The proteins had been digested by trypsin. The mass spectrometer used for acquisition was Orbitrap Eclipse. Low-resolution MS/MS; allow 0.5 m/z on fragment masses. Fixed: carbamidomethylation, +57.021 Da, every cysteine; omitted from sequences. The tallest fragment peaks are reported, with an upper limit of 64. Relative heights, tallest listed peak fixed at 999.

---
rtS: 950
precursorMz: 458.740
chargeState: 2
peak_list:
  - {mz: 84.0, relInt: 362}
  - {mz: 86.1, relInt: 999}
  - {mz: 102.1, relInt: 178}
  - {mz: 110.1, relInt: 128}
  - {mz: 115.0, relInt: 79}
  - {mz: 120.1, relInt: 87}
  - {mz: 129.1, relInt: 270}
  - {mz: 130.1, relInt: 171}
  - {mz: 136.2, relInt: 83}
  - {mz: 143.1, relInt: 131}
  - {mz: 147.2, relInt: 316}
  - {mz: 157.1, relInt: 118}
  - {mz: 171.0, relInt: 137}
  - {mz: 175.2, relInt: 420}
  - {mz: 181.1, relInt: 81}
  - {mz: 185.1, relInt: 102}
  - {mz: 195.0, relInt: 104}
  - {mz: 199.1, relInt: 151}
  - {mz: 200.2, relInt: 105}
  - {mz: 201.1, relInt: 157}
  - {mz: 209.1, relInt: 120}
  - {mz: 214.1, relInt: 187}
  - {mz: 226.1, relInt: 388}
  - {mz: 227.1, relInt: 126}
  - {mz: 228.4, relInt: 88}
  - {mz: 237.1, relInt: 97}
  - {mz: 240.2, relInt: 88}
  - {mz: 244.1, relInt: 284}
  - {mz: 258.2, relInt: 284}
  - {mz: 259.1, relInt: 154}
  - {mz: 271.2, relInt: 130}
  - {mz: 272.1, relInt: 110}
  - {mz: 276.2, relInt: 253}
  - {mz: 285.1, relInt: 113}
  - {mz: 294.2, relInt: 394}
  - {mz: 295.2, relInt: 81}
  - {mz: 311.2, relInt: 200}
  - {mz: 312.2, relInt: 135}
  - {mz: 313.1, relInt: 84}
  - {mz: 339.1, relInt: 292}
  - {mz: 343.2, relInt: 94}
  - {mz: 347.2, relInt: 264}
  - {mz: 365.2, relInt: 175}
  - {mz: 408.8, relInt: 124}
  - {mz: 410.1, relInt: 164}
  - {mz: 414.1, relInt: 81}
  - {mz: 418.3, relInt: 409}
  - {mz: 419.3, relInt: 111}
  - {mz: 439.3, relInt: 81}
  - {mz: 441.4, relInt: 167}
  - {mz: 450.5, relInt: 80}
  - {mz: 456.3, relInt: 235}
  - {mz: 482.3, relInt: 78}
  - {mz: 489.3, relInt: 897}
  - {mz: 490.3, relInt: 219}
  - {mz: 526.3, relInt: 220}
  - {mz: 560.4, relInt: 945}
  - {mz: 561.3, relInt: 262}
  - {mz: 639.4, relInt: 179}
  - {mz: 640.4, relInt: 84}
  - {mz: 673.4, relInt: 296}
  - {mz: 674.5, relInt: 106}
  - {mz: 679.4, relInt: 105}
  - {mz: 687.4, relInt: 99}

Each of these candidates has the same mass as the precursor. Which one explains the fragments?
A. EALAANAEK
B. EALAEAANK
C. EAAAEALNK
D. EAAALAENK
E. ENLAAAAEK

E
How many b and y ions match? 5 for A, 2 for B, 4 for C, 5 for D and 8 for E.

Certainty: 99%
What each peak is: {"immonium L/I": 86.1, "a1": 102.1, "y1-H2O": 129.1, "y1": 147.2, "b2-H2O": 226.1, "b2": 244.1, "y2-H2O": 258.2, "y2": 276.2, "b3-H2O": 339.1, "y3": 347.2, "y4": 418.3, "y4 iso1": 419.3, "precursor-NH3^2": 450.5, "b5-NH3": 482.3, "y5": 489.3, "y5 iso1": 490.3, "y6": 560.4, "y6 iso1": 561.3, "y7": 673.4, "y7 iso1": 674.5}